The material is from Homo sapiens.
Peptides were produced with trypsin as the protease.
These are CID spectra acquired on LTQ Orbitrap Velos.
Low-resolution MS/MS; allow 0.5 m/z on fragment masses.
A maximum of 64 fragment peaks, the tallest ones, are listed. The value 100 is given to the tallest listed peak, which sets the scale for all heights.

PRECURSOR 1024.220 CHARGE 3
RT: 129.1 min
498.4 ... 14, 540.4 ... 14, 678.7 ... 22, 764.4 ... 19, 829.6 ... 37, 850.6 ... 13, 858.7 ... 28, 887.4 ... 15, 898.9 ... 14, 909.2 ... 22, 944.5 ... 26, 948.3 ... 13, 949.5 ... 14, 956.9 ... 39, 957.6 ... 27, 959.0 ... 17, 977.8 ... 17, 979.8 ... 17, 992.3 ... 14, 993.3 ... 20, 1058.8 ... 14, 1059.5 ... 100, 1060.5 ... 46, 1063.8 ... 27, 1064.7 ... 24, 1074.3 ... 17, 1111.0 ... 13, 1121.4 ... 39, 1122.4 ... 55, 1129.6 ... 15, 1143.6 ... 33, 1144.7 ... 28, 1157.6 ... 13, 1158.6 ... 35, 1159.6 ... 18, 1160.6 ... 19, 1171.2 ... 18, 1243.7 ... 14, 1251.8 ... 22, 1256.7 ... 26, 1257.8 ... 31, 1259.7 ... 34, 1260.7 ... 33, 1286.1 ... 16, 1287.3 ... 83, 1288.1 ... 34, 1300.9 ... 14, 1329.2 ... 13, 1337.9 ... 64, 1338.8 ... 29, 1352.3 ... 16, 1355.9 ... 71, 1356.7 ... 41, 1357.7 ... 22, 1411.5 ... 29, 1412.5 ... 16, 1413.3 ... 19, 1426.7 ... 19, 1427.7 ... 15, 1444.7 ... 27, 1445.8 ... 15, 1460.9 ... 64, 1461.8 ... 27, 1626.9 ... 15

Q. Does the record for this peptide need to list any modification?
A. Yes, this peptide has a SILAC label on K8 and a SILAC label on K28.

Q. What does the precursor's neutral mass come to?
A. That works out to 3069.638 Da: (m/z − 1.00728) × 3.

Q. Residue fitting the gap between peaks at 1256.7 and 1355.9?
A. Delta = 99.2; match: valine (V) (residue mass 99.1).

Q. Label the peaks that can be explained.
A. y4 = 498.4 | y7 +PYA = 829.6 | y8 +D = 944.5 | y9 +D = 1059.5 | y10 +V = 1158.6 | y11 +T = 1259.7 | y13 +GQ = 1444.7 | y16²⁺ +GDV = 858.7 | b10 = 1143.6 | b11 +L = 1256.7 | b12 +V = 1355.9 | b12²⁺ = 678.7 | b14²⁺ +GD = 764.4 | b15 +V = 1626.9 | b18²⁺ +GQT = 956.9 | b21²⁺ +VDD = 1121.4 | b23²⁺ +PY = 1251.8 | b24²⁺ +A = 1287.3 | b25²⁺ +T = 1337.9 | b26²⁺ +F = 1411.5 | b27²⁺ +V = 1460.9 | y13-H2O = 1426.7 | y9 M+1 = 1060.5 | b10 M+1 = 1144.7 | y10 M+1 = 1159.6 | y11 M+1 = 1260.7 | b12 M+1 = 1356.7 | y13-H2O M+1 = 1427.7 | y13 M+1 = 1445.8

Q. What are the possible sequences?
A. NIILEEGK(+4)EILVGDVGQTVDDPYATFVK(+4) - 99%

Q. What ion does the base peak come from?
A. The ion y9 gives the peak at m/z 1059.5; it corresponds to the last 9 residues (DDPYATFVK), charge 1+.

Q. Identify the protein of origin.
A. Cofilin-1 (CFL1, P23528), residues 46 to 73.

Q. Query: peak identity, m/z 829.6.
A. Peak m/z 829.6 -> y7: the last 7 residues (PYATFVK), charge 1+.

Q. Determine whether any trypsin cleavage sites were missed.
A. No missed cleavages.